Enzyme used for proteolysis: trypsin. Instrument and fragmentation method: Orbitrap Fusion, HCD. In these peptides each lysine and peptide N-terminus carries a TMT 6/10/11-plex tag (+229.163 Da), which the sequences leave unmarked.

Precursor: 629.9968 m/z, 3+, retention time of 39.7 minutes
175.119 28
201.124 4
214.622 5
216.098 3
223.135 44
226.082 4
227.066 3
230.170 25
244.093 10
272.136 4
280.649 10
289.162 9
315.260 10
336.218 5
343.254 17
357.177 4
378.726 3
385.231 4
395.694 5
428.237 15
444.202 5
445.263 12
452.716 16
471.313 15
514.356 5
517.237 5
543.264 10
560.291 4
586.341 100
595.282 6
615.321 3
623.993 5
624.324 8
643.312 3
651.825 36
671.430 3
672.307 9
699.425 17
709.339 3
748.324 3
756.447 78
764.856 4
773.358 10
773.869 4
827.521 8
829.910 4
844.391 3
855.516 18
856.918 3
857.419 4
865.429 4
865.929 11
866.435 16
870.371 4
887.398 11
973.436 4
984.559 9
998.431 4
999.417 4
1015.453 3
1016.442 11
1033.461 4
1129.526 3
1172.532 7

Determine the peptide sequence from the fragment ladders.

The neutral mass of the precursor (m/z 629.9968, 3+) is 1886.969 Da.

y series | from C-terminus | start H2O + H+ (19.018):
y1 175.119: +156.101 = R
y3 445.263: +270.144 = a gap, perhaps N + R
y4 560.291: +115.028 = D
y? 1033.461: +473.170 = an unresolved gap
From the last y ion to the whole peptide (MH+): 854.51 = an unresolved gap

With a proton (1.007) as the starting point, the b ladder from the N-terminus reads:
b1 343.254: +342.247 = L/I with the terminal +229.16
b2 471.313: +128.059 = Q
b3 586.341: +115.028 = D
b4 699.425: +113.084 = L/I
b5 756.447: +57.022 = G
b6 855.516: +99.069 = V
b7 984.559: +129.043 = E

Given the precursor mass, the b ion at 984.559 and the y ion at 560.291 break bonds that are 344.13 apart: an unresolved gap

Partial sequence: LQDLGVE[344.13 Da]D[270.144 Da]R. L is written for L/I.

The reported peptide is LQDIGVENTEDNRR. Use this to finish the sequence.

344.13 Da is NTE, whose residues add up to 344.133.
270.144 Da is NR, whose residues add up to 270.144.
Peptide mass: 1886.965 Da (calculated).

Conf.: 0.99
Fragment assignments: 175.119 [y1], 214.622 [y3-NH3++], 216.098 [internal NT], 223.135 [y3++], 230.170 [whole tag], 244.093 [internal QD], 272.136 [y4-NH3++], 280.649 [y4++], 315.260 [a1], 343.254 [b1], 357.177 [internal QDI], 395.694 [y6++], 428.237 [y3-NH3], 444.202 [y7-NH3++], 445.263 [y3], 452.716 [y7++], 471.313 [b2], 517.237 [y8++], 543.264 [y4-NH3], 560.291 [y4], 586.341 [b3], 595.282 [y10++], 623.993 [parent-H2O+++], 624.324 [parent-NH3+++], 643.312 [y11-NH3++], 651.825 [y11++], 671.430 [a4], 672.307 [y5-NH3], 699.425 [b4], 709.339 [y12++], 756.447 [b5], 764.856 [y13-NH3++], 827.521 [a6], 855.516 [b6], 887.398 [y7-NH3], 984.559 [b7], 1015.453 [y8-H2O], 1016.442 [y8-NH3], 1033.461 [y8], 1172.532 [y10-NH3]